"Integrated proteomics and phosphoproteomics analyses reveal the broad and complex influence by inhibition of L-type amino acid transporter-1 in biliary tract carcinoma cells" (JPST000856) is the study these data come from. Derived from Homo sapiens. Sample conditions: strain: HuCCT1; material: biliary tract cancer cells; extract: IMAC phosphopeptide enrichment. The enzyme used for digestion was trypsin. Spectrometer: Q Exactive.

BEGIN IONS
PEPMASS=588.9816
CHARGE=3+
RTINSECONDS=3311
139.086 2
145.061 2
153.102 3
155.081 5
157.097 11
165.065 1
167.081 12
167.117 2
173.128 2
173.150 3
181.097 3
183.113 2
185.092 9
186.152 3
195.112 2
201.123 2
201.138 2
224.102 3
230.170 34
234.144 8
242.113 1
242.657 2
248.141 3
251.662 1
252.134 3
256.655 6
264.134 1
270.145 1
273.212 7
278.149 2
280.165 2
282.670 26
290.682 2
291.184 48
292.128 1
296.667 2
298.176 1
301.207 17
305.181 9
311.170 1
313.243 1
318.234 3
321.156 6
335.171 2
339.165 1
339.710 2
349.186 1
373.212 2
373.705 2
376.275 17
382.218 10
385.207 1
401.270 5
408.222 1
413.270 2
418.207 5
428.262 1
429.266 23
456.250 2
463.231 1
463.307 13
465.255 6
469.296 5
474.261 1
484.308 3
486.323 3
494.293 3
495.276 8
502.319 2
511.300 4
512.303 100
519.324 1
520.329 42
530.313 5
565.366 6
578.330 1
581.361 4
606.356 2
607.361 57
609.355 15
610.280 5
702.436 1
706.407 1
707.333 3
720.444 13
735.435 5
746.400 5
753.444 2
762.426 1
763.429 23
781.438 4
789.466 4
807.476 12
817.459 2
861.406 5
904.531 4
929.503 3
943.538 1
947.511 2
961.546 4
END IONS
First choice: (+229.16)-AQT(+79.97)PPGPSLSGSK(+229.16) (0.99)
Modifications: a TMT 6/10/11-plex tag on the N-terminus, phosphorylation on T3 and a TMT 6/10/11-plex tag on K13
Formula: C68[13C]8H128N17[15N]2O26P
Monoisotopic mass: 1763.9225 Da
Share of listed intensity explained: 66%
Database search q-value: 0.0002
From protein: Serine/arginine repetitive matrix protein 2 (SRRM2, Q9UQ35)
Species: Homo sapiens
Fragment annotation:
int(SG) 145.061
int(PG) 155.081
int(PS-CO) 157.097
int(PS-H2O) 167.081
int(PP-CO) 167.117
int(SL-CO) 173.128
int(SL-H2O) 183.113
int(PS) 185.092
int(PP) 195.112
int(SL) 201.123
int(GPS-H2O) 224.102
cleaved tag 230.170
int(GPS) 242.113
y3-H2O^2+ 251.662
int(PPG) 252.134
a1 273.212
int(PSL-H2O) 280.165
int(PSL) 298.176
b1 301.207
int(PGPS) 339.165
int(PPGP) 349.186
y1 376.275
int(PSLS) 385.207
a2 401.270
b2 429.266
y2 463.307
y3-H2O 502.319
b3-H3PO4 512.303
y3 520.329
y10^2+ 578.330
y4 607.361
b4-H3PO4 609.355
b3 610.280
y5-H2O 702.436
b5-H3PO4 706.407
b4 707.333
y5 720.444
b6-H3PO4 763.429
y6-H2O 789.466
y6 807.476
b6 861.406
y7 904.531
y8-H2O 943.538
b8-H3PO4 947.511
y8 961.546